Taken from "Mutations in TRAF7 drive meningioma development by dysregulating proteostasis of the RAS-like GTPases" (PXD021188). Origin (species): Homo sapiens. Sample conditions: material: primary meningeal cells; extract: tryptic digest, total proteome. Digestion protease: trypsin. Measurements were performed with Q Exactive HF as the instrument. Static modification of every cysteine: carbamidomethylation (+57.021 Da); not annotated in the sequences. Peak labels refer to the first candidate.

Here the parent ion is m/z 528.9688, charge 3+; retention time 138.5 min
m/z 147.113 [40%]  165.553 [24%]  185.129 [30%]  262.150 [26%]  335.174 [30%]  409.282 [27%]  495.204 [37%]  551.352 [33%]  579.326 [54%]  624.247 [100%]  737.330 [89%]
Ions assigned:
147.113,y1 +K
335.174,y3 +GM
495.204,y4 +C
624.247,y5 +E
737.330,y6 +I
551.352,b6
185.129,AL internal
409.282,PVLV internal
Matches: {"APVLVALALIECGMK": "90%"}
Modifications: only the fixed ones; Monoisotopic mass: 1583.8779 Da; Intensity explained: 79%; Cleavages seen: 6 of 14; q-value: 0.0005; Measured neutral mass: 1583.885 Da